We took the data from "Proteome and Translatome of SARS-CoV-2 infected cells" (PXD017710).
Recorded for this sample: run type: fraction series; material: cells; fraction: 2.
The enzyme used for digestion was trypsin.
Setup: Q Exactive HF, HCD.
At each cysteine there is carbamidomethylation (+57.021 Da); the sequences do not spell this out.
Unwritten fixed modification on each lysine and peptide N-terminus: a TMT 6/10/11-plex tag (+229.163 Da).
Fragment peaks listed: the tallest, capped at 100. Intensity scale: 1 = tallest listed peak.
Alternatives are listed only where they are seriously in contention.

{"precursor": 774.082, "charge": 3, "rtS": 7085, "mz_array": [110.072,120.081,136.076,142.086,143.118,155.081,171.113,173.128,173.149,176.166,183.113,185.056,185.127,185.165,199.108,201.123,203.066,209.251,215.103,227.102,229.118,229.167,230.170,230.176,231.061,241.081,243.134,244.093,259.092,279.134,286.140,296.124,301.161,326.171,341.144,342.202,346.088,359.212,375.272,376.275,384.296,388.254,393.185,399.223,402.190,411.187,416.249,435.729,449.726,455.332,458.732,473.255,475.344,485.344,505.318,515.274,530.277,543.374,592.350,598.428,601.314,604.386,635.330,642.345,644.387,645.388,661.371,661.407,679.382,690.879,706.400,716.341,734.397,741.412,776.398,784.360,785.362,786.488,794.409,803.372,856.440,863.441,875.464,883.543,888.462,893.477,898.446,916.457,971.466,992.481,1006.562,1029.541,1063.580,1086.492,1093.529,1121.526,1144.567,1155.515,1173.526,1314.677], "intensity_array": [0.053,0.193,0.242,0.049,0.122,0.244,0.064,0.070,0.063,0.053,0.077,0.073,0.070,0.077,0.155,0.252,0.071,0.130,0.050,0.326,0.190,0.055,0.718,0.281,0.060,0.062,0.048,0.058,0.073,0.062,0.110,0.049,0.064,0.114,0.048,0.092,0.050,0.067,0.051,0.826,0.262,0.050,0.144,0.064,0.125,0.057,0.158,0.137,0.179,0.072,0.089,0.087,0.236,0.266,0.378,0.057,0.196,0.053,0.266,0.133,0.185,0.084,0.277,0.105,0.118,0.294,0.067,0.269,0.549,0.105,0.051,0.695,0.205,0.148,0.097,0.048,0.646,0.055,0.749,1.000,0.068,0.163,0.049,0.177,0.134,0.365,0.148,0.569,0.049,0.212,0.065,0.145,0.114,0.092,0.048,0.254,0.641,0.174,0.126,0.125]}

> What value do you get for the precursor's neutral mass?
2319.224 Da [(m/z − 1.00728) × 3].

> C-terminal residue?
K (lysine).

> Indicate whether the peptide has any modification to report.
No, nothing to report.

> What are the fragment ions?
y1 (376.275) | y2 (505.318) | y3 (592.350) | y4 (679.382) | y5 (794.409) | y6 (893.477) | y7 (1006.562) | y8 (1063.580) | b1 (359.212) | b2 (473.255) | b3 (530.277) | b4 (601.314) | b5 (716.341) | b6 (803.372) | b7 (916.457) | b8 (1029.541) | b9 (1144.567) | b11 (1314.677) | y4-H2O (661.371) | y5-H2O (776.398) | y6-H2O (875.464) | b6-H2O (785.362) | b7-H2O (898.446) | a7 (888.462) | int(LG-CO) (143.118) | int(LG) (171.113) | int(SI-CO) (173.128) | int(SI-H2O) (183.113) | int(DS-H2O) (185.056) | int(SI) (201.123) | int(DS) (203.066) | int(VD) (215.103) | int(LD) (229.118) | int(GAD) (244.093) | int(DLG) (286.140) | int(ILD) (342.202) | int(LDLG) (399.223) | tag ion (230.170)

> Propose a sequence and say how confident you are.
ENGADSILDLGLVDSSEK
Est. probability: 99%

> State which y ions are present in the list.
y1, y2, y3, y4, y5, y6, y7 and y8.